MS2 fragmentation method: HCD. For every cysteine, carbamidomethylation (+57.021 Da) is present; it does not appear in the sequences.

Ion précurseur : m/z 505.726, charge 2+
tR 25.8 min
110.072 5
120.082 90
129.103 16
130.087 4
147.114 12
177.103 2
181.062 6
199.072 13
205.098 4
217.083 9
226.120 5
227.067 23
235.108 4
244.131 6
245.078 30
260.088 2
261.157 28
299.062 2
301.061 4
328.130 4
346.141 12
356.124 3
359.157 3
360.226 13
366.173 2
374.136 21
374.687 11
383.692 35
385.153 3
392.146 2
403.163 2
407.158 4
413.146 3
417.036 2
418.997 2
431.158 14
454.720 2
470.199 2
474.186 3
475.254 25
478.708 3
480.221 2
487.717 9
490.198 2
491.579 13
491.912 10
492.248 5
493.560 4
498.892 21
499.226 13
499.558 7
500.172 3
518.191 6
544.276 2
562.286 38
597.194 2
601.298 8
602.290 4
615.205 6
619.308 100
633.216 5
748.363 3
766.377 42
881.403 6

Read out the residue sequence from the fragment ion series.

The 2+ precursor ion, m/z 505.726, has neutral mass 1009.437 Da.

The y series is read from the C-terminus and starts from water plus a proton (19.018):
y1 147.114: +128.096 = K
y2 261.157: +114.043 = N
y3 360.226: +99.069 = V
y4 475.254: +115.028 = D
y5 562.286: +87.032 = S
y6 619.308: +57.022 = G
y7 766.377: +147.069 = F
y8 881.403: +115.026 = D
Remaining mass between the last y ion and MH+: 129.04 = E

b ions: N-terminus first, starting mass one proton (1.007):
b2 245.078: +244.071 = possibly D + E, or M(+15.99) + P
b3 392.146: +147.068 = F

Result: EDFGSDVNK, 1009.435 Da (calculated).

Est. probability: 99%
Peak labels:
y1 +K	147.114
y2 +N	261.157
y3 +V	360.226
y4 +D	475.254
y5 +S	562.286
y6 +G	619.308
y7 +F	766.377
y7^2	383.692
y8 +D	881.403
b2 +ED	245.078
b3 +F	392.146
y1-H2O	129.103
y1-NH3	130.087
y2-NH3	244.131
y5-H2O	544.276
y6-H2O	601.298
y7-H2O	748.363
y7-H2O^2	374.687
b2-H2O	227.067
b3-H2O	374.136
b4-H2O	431.158
b5-H2O	518.191
b6-H2O	633.216
a2	217.083
FG-CO internal	177.103
FG internal	205.098
GSD internal	260.088
GSDV internal	359.157
DFGS internal	407.158
immonium F	120.082